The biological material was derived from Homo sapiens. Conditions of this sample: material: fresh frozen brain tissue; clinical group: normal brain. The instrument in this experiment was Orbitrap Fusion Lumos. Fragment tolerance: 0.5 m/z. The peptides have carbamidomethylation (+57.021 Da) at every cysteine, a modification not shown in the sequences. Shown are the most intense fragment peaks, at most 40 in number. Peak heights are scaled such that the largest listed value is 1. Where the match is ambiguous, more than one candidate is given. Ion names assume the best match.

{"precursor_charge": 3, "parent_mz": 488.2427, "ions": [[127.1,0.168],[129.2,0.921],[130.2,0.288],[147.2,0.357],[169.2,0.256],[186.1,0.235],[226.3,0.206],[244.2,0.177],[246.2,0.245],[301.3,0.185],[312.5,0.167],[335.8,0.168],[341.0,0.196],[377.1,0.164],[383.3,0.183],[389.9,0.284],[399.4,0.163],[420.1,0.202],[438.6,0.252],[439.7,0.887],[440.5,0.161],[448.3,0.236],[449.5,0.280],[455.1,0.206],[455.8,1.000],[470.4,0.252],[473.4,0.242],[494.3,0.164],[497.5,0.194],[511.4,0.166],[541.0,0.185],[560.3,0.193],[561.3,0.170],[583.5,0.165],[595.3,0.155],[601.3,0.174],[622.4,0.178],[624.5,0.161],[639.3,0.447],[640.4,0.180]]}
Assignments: 129.2: a1 or y1-H2O, 147.2: y1, 246.2: y2, 377.1: y6++, 383.3: y3, 439.7: b11+++, 455.8: parent-H3PO4+++, 494.3: y4-NH3, 511.4: y4, 541.0: b9++ or y10-H3PO4++, 560.3: b10-H3PO4++, 622.4: y5-NH3, 639.3: y5, 640.4: y5 isotope
Candidate: RKS[Phospho]GDSIQQHVK - good, 90%; else RKSGDS[Phospho]IQQHVK - speculative, 5%
The fragments leave the site open.
Calculated monoisotopic mass: 1461.7089 Da
Intensity explained: 50%
Bond coverage: 6 of 11
Protein match: High affinity cAMP-specific and IBMX-insensitive 3',5'-cyclic phosphodiesterase 8B (PDE8B, O95263)
Protein positions: 349-360
Measured neutral mass: 1461.706 Da
Order taken from the database: R1-S6